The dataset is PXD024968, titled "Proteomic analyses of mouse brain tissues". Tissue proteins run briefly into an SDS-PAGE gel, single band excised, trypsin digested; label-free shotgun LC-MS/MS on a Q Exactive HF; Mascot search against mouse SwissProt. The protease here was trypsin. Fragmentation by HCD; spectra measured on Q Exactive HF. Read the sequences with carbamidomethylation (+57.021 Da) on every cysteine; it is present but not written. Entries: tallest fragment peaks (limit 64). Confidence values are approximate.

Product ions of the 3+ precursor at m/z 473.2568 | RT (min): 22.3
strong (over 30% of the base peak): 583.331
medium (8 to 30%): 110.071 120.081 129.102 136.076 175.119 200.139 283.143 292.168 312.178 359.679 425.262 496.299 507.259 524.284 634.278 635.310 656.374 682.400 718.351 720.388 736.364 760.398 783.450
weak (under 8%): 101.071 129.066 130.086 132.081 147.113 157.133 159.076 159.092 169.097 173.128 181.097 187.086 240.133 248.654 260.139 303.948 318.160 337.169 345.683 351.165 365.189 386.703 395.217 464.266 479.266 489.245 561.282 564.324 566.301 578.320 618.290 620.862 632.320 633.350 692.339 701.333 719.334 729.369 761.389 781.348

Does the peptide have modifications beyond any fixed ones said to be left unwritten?
Negative.

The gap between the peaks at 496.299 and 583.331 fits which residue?
Observed 87.032, residue mass 87.032, matched to serine (S).

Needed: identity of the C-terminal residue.
R, arginine.

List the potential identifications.
* KGSSFQTVSALHR (99%)

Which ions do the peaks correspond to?
101.071  Imm-Q
110.071  Imm-H
120.081  Imm-F
159.076  SA internal
169.097  b2-17
175.119  y1
248.654  y4(2+)
292.168  y5(2+)
312.178  y2
318.160  b6(2+)
359.679  b7-18(2+)
425.262  y3
489.245  b5-18
496.299  y4
507.259  b5
566.301  y5-17
583.331  y5
618.290  b6-17
635.310  b6
682.400  y6
718.351  b7-18
719.334  b7-17
736.364  b7
783.450  y7

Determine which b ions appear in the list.
b5, b6 and b7.

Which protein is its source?
Myosin-6 (Myh6, Q02566), residues 642 to 654; the same sequence is also encoded elsewhere (other genes: 1).

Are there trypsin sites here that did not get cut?
Yes, 1; the enzyme did not cut after K1.